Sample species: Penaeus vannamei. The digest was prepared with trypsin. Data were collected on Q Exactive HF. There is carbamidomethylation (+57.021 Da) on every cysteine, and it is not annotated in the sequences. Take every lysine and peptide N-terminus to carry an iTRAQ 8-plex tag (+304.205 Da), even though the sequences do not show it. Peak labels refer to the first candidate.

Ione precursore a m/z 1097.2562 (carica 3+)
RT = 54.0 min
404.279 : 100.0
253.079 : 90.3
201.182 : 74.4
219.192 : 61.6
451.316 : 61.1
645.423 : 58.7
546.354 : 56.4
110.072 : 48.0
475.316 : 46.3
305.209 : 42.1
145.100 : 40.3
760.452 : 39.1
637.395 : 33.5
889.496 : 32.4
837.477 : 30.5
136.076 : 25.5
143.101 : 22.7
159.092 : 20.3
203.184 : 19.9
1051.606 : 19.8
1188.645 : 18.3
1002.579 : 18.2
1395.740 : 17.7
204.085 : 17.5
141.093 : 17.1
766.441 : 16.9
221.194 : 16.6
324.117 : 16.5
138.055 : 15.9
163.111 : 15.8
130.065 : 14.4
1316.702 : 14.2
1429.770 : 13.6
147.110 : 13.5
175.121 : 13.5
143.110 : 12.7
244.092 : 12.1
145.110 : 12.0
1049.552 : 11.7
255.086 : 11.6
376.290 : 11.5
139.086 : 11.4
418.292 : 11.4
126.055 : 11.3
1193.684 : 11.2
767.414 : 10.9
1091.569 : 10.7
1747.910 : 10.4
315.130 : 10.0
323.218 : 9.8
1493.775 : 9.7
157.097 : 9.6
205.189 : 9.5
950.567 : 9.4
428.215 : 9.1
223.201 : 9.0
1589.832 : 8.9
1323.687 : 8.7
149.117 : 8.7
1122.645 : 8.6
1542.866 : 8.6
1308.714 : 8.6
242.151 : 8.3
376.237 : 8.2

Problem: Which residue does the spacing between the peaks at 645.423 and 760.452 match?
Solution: The gap amounts to 115.029; the matching residue is asparagine (N) with deamidation at residue mass 115.027.

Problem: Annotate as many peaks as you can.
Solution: Imm-H (110.072) | Imm-W (159.092) | int(QL) (242.151) | int(DQ) (244.092) | int(ADQ) (315.130) | a1 (376.290) | b1 (404.279) | int(IADQ) (428.215) | y1 (451.316) | b2 (475.316) | b3 (546.354) | y2 (637.395) | b4 (645.423) | b5 (760.452) | y3 (766.441) | y4 (837.477) | b6 (889.496) | y5 (950.567) | b7 (1002.579) | y6 (1051.606) | p-NH3^3 (1091.569) | y7 (1122.645) | b9 (1188.645) | y8 (1193.684) | y9 (1308.714) | b10 (1316.702) | y10 (1395.740) | b11 (1429.770) | b12 (1542.866) | y12 (1589.832) | y14 (1747.910)

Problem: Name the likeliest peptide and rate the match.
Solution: VAAVN[Deamidated]EIADQLISAGHSDAATIAEWK
Reliability: almost certain

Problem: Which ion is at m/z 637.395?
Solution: The ion y2 gives the peak at m/z 637.395; it corresponds to the last 2 residues (WK), charge 1+.

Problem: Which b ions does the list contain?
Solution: b1, b2, b3, b4, b5, b6, b7, b9, b10, b11 and b12.

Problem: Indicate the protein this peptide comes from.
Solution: Spectrin beta chain (C7M84_024728, A0A423U089), residues 1754 to 1779.

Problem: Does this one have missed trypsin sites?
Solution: No.